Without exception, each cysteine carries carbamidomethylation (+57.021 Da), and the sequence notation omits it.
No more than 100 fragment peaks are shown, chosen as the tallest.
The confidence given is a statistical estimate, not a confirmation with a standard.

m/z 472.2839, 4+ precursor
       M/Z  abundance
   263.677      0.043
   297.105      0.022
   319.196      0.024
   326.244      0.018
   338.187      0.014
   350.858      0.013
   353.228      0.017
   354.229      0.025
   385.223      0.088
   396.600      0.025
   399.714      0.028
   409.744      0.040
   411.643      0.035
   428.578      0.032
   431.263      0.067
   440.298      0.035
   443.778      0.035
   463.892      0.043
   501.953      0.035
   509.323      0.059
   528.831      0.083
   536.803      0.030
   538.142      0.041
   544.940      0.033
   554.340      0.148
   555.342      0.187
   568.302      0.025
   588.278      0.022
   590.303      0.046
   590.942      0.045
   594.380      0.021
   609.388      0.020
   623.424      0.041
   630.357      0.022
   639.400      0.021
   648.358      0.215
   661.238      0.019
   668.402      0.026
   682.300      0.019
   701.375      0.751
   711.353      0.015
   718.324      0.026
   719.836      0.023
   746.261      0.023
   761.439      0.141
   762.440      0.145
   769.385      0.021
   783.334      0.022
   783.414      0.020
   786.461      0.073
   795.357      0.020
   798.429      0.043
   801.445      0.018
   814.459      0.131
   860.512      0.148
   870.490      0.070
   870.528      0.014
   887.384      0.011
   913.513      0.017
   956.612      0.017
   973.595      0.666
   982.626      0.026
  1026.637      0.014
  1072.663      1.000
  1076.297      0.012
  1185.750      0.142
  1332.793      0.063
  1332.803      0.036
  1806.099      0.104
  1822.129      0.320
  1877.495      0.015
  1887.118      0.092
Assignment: RLLGNM[Oxidation]IVIVLGHHLGK [0.99]
Monoisotopic mass: 1885.1084 Da
Bonds covered: 9 of 16
Neutral mass: 1885.106 Da
Order not fixed by the main ion series: R1-L3, G12-K17
Peaks accounted for: int. IVI = 326.244; b4+ = 440.298; y14+++ = 501.953; b5+ = 554.340; y6+ = 648.358; b6+ = 701.375; y7+ = 761.439; a7+ = 786.461; b7+ = 814.459; y8+ = 860.512; y9+ = 973.595; y10+ = 1072.663; y11+ = 1185.750; y12+ = 1332.793

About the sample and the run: The biological material was derived from Mus musculus. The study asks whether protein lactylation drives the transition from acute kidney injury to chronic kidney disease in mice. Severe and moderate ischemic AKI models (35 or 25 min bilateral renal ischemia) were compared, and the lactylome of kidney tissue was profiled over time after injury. The sample: material: kidney. Proteins were proteolysed with trypsin. The measurements were made on timsTOF Pro. Peaks come from MaxQuant's processed lists, in which most multiply charged fragments are given as 1+.